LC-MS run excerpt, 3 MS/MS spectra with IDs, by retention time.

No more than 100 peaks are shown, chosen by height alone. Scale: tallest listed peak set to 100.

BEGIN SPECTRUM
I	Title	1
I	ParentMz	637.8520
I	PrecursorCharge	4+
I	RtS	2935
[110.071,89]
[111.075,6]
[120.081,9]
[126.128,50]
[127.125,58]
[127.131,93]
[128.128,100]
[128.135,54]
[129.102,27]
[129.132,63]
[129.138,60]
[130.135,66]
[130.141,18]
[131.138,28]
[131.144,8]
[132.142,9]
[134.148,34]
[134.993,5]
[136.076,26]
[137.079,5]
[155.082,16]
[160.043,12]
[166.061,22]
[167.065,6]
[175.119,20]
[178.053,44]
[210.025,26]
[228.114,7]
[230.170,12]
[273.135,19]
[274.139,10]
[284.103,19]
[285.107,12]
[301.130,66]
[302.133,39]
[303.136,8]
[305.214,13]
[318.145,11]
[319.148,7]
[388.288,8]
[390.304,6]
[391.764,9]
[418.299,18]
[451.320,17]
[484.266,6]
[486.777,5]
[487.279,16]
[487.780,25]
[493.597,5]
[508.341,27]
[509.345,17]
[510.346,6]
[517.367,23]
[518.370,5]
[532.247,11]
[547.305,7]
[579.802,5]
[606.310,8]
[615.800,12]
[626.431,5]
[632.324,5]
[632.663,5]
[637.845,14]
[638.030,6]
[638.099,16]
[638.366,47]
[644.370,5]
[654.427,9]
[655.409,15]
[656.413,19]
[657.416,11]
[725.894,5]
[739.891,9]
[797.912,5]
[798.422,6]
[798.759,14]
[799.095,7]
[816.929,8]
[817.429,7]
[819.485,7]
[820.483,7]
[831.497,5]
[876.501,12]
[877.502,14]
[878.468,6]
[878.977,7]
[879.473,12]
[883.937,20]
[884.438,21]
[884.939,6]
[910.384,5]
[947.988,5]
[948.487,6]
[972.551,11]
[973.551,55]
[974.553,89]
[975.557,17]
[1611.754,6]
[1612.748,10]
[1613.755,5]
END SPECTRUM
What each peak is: 110.071 -> Imm-H, 111.075 -> Imm-H+i, 126.128 -> reporter, 127.125 -> reporter, 127.131 -> reporter, 128.128 -> reporter, 128.135 -> reporter, 129.132 -> reporter, 129.138 -> reporter, 130.135 -> reporter, 130.141 -> reporter, 131.138 -> reporter, 131.144 -> reporter, 132.142 -> reporter, 134.148 -> reporter, 175.119 -> y1, 305.214 -> tag ion, 391.764 -> b4²⁺, 532.247 -> y4, 644.370 -> y8-H2O²⁺, 797.912 -> y10²⁺, 883.937 -> y12²⁺, 884.438 -> y12²⁺+i, 884.939 -> y12²⁺+2i
Top hit: IVHK[+304.2071]GDEC[+57.0215]ILK[+304.2071]DNNER (0.98)
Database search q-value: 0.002
Source protein: Desmoplakin (Dsp, E9Q557)
Position in protein: 487-502

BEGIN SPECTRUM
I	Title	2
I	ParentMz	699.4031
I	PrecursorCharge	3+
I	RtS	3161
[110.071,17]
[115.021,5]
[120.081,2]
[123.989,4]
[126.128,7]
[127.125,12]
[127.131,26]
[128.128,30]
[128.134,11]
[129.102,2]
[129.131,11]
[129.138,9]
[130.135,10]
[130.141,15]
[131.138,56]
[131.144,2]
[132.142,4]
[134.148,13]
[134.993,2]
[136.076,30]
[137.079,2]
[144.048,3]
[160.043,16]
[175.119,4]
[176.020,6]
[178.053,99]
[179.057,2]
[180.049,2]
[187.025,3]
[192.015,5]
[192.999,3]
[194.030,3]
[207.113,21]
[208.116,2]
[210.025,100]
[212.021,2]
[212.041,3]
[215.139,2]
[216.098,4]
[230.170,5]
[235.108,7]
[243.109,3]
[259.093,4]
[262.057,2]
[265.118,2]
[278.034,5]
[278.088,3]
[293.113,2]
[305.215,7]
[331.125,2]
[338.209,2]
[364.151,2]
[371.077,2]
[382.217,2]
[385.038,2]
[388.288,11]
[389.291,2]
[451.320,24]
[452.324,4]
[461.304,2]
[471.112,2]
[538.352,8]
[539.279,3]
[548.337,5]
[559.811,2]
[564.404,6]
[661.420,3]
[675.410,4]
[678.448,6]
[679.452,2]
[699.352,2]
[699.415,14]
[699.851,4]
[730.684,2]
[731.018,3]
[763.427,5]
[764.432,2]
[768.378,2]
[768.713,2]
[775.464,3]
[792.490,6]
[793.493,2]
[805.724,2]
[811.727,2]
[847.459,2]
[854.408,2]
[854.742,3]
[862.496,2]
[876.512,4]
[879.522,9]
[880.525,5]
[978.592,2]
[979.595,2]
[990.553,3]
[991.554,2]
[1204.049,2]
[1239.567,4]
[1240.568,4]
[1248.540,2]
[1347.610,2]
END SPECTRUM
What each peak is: 126.128 -> reporter, 127.125 -> reporter, 127.131 -> reporter, 128.128 -> reporter, 128.134 -> reporter, 129.131 -> reporter, 129.138 -> reporter, 130.135 -> reporter, 130.141 -> reporter, 131.138 -> reporter, 131.144 -> reporter, 132.142 -> reporter, 134.148 -> reporter, 216.098 -> b2, 305.215 -> tag ion, 331.125 -> b3, 382.217 -> b4²⁺, 451.320 -> y1, 452.324 -> y1+i, 559.811 -> b7²⁺, 564.404 -> y2, 661.420 -> y3-NH3, 678.448 -> y3, 679.452 -> y3+i, 763.427 -> b4, 764.432 -> b4+i, 775.464 -> y4-NH3, 792.490 -> y4, 793.493 -> y4+i, 862.496 -> y5-NH3, 876.512 -> b5, 879.522 -> y5, 880.525 -> y5+i, 978.592 -> y6, 979.595 -> y6+i, 990.553 -> b6, 991.554 -> b6+i
Top hit: SQDK[+304.2071]LNQVSNNIK[+304.2071] (0.99)
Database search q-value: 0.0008
Source protein: Very-long-chain 3-oxoacyl-CoA reductase (Hsd17b12, O70503)
Position in protein: 83-95

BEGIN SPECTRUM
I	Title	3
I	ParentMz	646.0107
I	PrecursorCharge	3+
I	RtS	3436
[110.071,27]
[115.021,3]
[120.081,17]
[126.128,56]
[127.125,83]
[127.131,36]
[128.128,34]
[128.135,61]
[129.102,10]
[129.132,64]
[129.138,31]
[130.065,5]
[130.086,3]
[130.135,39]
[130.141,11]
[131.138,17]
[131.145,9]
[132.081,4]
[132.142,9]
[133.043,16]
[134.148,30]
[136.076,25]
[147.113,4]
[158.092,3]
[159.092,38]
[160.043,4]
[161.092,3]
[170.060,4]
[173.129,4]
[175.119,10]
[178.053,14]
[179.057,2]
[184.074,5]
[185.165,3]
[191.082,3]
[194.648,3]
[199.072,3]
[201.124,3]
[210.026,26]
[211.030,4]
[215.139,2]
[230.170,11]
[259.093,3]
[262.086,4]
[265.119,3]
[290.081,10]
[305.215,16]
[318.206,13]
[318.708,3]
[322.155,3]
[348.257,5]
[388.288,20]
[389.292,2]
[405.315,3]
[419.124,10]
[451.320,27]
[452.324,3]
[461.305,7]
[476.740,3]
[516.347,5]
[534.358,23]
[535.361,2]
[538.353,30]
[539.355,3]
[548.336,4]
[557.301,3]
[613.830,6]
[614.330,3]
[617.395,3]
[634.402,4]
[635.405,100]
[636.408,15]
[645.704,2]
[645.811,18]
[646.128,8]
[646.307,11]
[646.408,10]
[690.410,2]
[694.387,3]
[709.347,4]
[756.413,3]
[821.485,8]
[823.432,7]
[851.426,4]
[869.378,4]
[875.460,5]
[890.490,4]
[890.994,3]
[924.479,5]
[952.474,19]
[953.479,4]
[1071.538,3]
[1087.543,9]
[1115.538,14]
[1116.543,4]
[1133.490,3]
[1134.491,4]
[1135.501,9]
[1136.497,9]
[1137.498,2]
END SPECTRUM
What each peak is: 126.128 -> reporter, 127.125 -> reporter, 127.131 -> reporter, 128.128 -> reporter, 128.135 -> reporter, 129.132 -> reporter, 129.138 -> reporter, 130.135 -> reporter, 130.141 -> reporter, 131.138 -> reporter, 131.145 -> reporter, 132.142 -> reporter, 133.043 -> Imm-C(cam), 134.148 -> reporter, 136.076 -> Imm-Y, 159.092 -> Imm-W, 259.093 -> int(EE), 262.086 -> int(C[+57.0215]E-CO), 290.081 -> int(C[+57.0215]E), 305.215 -> tag ion, 318.206 -> y3²⁺, 318.708 -> y3²⁺+i, 419.124 -> int(C[+57.0215]EE), 451.320 -> y1, 452.324 -> y1+i, 476.740 -> b5²⁺, 516.347 -> b2-H2O, 534.358 -> b2, 535.361 -> b2+i, 538.353 -> y2, 539.355 -> y2+i, 557.301 -> y6²⁺, 617.395 -> y3-H2O, 635.405 -> y3, 636.408 -> y3+i, 694.387 -> b3, 821.485 -> y4, 823.432 -> b4, 851.426 -> int(K[+304.2071]C[+57.0215]EE), 924.479 -> a5, 952.474 -> b5, 953.479 -> b5+i, 1087.543 -> a6, 1115.538 -> b6, 1116.543 -> b6+i
Top hit: TK[+304.2071]C[+57.0215]EEYWPSK[+304.2071] (0.99)
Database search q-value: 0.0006
Source protein: Receptor-type tyrosine-protein phosphatase eta (Ptprj, Q64455)
Position in protein: 1048-1057

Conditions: Species listed for the study: Acyrthosiphon pisum and Mus musculus. The study introduces SDC-ACE, an enrichment method for S-palmitoylated peptides based on their co-precipitation with sodium deoxycholate under acidic conditions. It is applied to mouse brain, to six mouse tissues compared by TMTpro labelling, and to brains of diabetic db/db mice versus wild type. Conditions of this sample: material: tissue membrane protein fraction (pooled TMT mix of six tissues); tmt channels: kidney, heart, brain, liver, brown adipose tissue, white adipose tissue (2 replicates each), tissue mixture; extract: SDC-ACE enriched de-palmitoylated peptides; method: TMTpro labelling, high pH RP fractionation, Orbitrap Exploris 480, HCD; fraction: high pH fraction 04. The protease here was trypsin. Which fragmentation method? HCD.